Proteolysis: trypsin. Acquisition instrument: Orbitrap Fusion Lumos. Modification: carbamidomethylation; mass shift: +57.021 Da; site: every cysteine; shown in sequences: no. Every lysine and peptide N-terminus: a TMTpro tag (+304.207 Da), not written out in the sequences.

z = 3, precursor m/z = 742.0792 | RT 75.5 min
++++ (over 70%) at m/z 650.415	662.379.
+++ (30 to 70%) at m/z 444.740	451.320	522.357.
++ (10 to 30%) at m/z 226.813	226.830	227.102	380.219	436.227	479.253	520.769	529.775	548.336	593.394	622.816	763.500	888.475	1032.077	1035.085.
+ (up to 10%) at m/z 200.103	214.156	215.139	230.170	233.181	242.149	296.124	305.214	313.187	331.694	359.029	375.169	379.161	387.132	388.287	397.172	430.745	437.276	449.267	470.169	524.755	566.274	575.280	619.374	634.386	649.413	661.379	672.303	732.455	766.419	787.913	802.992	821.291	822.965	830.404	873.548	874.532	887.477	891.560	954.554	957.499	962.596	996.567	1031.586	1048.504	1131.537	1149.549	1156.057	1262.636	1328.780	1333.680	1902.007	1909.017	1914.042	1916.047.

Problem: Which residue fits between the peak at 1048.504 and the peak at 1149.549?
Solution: The peaks are 101.045 apart, matching threonine (T) with residue mass 101.048.

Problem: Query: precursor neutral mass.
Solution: The neutral mass is 2223.216 Da, from (m/z − 1.00728) × 3.

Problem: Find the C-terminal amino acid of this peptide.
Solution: Lysine, written K.

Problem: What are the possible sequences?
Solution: GSVNPECTLAQLGAAK (0.99)

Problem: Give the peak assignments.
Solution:
451.320	y1+
522.357	y2+
593.394	y3+
650.415	y4+
763.500	y5+
891.560	y6+
962.596	y7+
449.267	b2+
548.336	b3+
662.379	b4+
888.475	b6+
1048.504	b7+
1149.549	b8+
1262.636	b9+
1333.680	b10+
874.532	y6-NH3+
1131.537	b8-H2O+
634.386	a4+
200.103	internal AQ
214.156	internal QL-CO
215.139	internal TL
227.102	internal PE
242.149	internal QL
313.187	internal LAQ
375.169	internal CTL
387.132	internal PEC
672.303	internal PECTLA
305.214	whole tag